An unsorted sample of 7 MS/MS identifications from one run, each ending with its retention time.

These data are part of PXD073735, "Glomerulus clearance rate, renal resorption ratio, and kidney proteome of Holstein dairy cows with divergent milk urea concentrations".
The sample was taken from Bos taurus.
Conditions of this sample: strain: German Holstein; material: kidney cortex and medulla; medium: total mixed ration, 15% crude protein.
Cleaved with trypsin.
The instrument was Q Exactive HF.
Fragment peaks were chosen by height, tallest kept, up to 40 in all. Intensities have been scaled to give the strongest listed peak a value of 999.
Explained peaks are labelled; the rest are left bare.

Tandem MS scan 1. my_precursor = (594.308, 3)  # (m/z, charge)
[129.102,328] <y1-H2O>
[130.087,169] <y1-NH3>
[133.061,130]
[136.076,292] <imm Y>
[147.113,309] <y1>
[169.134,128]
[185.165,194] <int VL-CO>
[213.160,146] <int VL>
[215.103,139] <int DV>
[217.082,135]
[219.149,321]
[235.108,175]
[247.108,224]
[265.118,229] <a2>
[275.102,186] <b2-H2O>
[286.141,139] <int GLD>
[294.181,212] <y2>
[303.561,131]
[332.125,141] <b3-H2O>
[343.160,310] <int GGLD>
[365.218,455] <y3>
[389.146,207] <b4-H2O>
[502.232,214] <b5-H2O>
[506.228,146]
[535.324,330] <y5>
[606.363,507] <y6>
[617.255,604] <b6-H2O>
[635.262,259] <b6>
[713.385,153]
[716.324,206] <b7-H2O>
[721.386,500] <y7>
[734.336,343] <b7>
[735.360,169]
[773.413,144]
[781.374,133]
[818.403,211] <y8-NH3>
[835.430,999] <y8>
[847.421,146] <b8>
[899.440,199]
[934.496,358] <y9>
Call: EYGGLDVLVNN(+0.98)AGIAFK
Chance of being right: 98%
Recorded at 82.3 min

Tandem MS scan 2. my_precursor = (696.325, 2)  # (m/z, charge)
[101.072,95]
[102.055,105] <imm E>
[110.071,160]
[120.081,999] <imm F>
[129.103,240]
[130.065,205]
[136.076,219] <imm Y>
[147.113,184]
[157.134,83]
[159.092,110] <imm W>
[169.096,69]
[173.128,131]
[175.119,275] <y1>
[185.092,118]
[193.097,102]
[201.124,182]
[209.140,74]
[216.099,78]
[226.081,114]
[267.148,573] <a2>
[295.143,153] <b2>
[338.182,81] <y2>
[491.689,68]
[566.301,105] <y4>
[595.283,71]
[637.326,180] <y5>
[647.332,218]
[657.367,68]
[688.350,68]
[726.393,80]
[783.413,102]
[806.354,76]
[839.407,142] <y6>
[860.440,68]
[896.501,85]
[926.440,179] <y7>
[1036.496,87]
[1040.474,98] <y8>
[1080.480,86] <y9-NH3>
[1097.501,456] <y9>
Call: FFGNSW(+15.99)AEVYR
Chance of being right: 90%
Recorded at 67.6 min

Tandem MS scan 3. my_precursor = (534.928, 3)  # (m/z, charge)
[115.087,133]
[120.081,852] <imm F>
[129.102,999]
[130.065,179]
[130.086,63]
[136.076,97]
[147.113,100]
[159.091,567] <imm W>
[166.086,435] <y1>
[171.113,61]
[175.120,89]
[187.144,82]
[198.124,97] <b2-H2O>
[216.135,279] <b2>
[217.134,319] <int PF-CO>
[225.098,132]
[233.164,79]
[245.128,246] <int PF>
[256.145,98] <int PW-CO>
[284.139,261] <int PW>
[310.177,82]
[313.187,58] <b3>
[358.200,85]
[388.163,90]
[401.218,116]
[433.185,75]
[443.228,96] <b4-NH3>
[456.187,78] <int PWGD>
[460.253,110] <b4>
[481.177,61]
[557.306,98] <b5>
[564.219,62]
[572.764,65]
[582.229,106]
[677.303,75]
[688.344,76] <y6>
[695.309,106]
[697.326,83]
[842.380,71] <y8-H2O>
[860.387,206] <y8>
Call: SKPFPWGDGNHTLF
Chance of being right: 99%
Recorded at 86.8 min

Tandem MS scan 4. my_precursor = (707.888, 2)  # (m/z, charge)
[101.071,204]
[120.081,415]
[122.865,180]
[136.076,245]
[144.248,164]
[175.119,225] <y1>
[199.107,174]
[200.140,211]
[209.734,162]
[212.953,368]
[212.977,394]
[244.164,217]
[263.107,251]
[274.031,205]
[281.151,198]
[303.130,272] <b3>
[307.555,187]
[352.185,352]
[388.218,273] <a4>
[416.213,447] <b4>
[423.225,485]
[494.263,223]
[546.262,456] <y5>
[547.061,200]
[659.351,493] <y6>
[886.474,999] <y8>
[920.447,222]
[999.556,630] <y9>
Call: TSNLINLLAENGR
Chance of being right: 99%
Recorded at 79.2 min

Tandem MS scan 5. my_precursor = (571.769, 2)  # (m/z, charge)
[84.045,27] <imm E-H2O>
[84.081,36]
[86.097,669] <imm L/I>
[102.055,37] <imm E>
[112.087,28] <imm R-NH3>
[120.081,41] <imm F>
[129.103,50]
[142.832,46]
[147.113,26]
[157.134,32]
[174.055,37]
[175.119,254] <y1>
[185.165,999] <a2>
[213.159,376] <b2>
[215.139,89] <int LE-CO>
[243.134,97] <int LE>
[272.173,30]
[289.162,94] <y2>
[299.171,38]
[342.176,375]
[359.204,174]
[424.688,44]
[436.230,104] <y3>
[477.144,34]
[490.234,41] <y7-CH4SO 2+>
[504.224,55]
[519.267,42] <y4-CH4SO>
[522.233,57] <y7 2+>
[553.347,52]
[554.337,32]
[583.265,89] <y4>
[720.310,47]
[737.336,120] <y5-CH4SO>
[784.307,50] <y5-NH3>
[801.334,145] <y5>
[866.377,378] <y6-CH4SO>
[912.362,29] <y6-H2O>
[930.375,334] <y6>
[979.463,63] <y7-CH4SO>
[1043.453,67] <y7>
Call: VLEW(+31.99)M(+15.99)FNR
Chance of being right: 90%
Recorded at 57.7 min

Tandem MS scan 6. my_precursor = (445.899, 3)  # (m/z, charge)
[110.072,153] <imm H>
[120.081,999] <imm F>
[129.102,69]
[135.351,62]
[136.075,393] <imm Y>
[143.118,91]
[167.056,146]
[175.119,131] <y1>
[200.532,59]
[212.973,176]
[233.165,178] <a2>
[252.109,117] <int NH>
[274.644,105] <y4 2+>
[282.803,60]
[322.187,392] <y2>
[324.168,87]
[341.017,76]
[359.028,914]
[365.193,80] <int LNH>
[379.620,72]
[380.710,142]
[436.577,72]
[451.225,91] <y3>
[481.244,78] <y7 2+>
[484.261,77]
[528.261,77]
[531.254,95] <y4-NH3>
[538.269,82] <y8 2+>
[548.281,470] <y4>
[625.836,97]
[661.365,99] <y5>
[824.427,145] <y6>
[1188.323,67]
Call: FLNHYLPEFR
Chance of being right: 99%
Recorded at 74.6 min

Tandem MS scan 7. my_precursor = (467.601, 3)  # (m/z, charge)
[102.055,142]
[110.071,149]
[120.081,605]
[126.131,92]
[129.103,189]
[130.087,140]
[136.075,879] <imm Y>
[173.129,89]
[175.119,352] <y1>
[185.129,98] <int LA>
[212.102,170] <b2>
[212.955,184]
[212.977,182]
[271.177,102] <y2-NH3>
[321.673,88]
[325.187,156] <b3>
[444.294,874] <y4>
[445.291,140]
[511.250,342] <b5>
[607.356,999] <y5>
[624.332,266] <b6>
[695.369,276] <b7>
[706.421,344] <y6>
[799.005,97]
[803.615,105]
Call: PNLADLAVYGVLR
Chance of being right: 99%
Recorded at 84.8 min